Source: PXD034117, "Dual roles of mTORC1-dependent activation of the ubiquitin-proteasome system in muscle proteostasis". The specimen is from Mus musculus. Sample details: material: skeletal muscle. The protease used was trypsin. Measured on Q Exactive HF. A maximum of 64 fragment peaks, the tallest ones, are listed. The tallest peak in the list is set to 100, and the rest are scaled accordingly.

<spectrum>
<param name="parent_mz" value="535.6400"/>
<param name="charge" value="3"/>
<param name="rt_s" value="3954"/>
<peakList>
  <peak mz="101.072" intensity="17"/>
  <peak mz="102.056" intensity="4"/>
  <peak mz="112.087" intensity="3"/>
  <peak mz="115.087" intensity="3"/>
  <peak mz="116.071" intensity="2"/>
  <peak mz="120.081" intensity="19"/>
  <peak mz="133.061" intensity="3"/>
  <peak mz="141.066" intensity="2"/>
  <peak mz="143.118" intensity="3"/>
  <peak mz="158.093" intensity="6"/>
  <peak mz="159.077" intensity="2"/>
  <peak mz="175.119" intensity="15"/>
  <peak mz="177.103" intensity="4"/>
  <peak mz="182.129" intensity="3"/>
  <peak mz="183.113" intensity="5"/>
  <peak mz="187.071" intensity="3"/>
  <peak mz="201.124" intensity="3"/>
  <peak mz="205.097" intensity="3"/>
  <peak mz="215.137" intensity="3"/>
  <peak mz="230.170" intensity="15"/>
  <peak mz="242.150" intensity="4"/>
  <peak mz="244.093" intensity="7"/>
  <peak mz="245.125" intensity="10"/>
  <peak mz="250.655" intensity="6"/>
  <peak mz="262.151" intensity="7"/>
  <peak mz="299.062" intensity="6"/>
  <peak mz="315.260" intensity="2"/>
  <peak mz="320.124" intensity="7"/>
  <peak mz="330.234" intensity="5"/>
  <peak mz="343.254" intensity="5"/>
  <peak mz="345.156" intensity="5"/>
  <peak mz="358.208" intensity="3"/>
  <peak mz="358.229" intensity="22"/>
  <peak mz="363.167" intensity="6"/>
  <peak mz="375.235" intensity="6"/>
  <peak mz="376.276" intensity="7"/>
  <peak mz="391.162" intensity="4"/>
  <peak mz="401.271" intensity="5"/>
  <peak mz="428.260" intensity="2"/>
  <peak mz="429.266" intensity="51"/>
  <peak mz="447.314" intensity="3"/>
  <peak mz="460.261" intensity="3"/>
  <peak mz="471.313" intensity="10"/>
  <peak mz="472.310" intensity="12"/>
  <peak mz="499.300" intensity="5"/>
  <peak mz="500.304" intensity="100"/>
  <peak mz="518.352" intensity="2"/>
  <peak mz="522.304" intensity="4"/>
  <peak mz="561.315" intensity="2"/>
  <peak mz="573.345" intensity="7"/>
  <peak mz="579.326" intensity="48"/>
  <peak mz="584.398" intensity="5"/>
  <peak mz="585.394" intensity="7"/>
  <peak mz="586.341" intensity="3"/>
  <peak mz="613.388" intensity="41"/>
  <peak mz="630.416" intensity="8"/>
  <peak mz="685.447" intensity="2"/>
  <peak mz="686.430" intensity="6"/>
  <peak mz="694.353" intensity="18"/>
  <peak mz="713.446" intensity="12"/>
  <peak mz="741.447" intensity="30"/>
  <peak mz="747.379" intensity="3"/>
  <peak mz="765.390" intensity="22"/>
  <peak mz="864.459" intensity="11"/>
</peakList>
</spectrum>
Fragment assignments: 175.12 y1 +R, 262.15 y2 +S, 375.24 y3 +I, 522.30 y4 +F, 579.33 y5 +G, 694.35 y6 +D, 765.39 y7 +A, 864.46 y8 +V, 358.23 b1 +[TMT6plex]-Q, 429.27 b2 +A, 500.30 b3 +A, 613.39 b4 +L, 741.45 b5 +Q, 158.09 y1-NH3, 245.13 y2-NH3, 358.21 y3-NH3, 561.32 y5-H2O, 747.38 y7-H2O, 330.23 a1, 401.27 a2, 472.31 a3, 585.39 a4, 159.08 internal AD-CO, 177.10 internal GF-CO, 183.11 internal IS-H2O, 187.07 internal AD, 201.12 internal IS, 205.10 internal GF, 242.15 internal LQ, 244.09 internal ADG, 320.12 internal DGF, 391.16 internal ADGF, 101.07 imm(Q), 112.09 imm(R-NH3), 120.08 imm(F), 230.17 cleaved tag
Shortlist: {"[TMT6plex]-QAALQVADGFISR": "very strong"}
PTMs: a TMT 6/10/11-plex tag on the N-terminus; Molecular formula: C68[13C]4H118N19[15N]O21; Calculated mass: 1603.8885 Da; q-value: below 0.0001; Protein match: Macrophage-capping protein (Capg, P24452); Residues: 311-323; Taxon: Mus musculus; Observed mass: 1603.898 Da; Order not shown by the fragments: none